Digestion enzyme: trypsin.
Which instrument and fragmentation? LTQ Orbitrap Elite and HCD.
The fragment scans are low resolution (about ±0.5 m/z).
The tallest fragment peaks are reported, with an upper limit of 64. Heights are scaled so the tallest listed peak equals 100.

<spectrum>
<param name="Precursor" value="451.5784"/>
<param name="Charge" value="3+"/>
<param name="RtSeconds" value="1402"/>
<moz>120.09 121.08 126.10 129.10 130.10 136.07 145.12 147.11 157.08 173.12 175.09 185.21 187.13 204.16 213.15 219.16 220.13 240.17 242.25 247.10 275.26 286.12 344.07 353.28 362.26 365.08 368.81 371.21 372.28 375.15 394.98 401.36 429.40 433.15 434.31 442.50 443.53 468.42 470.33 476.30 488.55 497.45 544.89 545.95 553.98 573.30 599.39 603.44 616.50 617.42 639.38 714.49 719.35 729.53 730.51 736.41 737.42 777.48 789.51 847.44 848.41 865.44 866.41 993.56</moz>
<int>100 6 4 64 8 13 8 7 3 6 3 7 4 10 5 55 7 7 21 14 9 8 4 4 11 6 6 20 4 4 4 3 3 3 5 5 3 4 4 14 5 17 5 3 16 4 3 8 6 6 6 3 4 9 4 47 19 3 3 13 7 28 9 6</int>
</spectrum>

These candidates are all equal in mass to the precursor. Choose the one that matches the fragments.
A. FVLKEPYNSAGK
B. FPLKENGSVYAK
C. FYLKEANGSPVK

A, that is, FVLKEPYNSAGK. Matched fragment ions of the b and y series: 18 for A, 6 for B and 5 for C.

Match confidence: 0.99
Peak labels: immonium F = 120.09, y1-H2O = 129.10, immonium Y = 136.07, y1 = 147.11, y2-NH3 = 187.13, y2 = 204.16, a2 = 219.16, b2 = 247.10, y3 = 275.26, y4 = 362.26, y7^2 = 368.81, y8^2 = 433.15, b4-H2O = 470.33, y5 = 476.30, y9^2 = 497.45, y10^2 = 553.98, b5-H2O = 599.39, y11^2 = 603.44, b5 = 617.42, y6 = 639.38, b6 = 714.49, y7-NH3 = 719.35, y7 = 736.41, y7 isotope = 737.42, y8-H2O = 847.44, y8 = 865.44, y8 isotope = 866.41, y9 = 993.56